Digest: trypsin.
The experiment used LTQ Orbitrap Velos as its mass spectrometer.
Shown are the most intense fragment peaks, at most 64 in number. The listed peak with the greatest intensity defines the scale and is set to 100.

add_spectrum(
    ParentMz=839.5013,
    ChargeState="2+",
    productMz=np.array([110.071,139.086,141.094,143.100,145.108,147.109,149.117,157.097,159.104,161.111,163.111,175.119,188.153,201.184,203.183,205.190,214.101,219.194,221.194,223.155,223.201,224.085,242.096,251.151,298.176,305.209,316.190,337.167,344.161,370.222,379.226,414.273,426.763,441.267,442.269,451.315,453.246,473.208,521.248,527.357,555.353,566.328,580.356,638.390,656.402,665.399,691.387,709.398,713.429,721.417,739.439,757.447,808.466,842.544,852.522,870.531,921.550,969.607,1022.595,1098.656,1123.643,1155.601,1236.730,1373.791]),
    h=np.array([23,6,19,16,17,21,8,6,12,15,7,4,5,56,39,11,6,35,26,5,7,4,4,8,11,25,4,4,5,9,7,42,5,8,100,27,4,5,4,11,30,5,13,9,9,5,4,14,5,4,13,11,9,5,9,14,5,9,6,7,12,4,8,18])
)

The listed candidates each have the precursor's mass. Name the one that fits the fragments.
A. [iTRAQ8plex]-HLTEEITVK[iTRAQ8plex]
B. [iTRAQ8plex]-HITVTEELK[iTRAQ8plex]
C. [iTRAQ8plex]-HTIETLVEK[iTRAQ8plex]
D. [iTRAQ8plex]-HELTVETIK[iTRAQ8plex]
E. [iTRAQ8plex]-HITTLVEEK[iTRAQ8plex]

E fits best. Matched b and y ions by option: 7 for A, 7 for B, 7 for C, 3 for D and 15 for E.

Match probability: 99%
Peak assignments: 451.315 is y1, 580.356 is y2, 709.398 is y3, 808.466 is y4, 921.550 is y5, 1022.595 is y6, 1123.643 is y7, 1236.730 is y8, 442.269 is b1, 555.353 is b2, 656.402 is b3, 757.447 is b4, 379.226 is b4++, 870.531 is b5, 969.607 is b6, 691.387 is y3-H2O, 638.390 is b3-H2O, 739.439 is b4-H2O, 370.222 is b4-H2O++, 852.522 is b5-H2O, 426.763 is b5-H2O++, 414.273 is a1, 527.357 is a2, 110.071 is imm. H, 305.209 is cleaved tag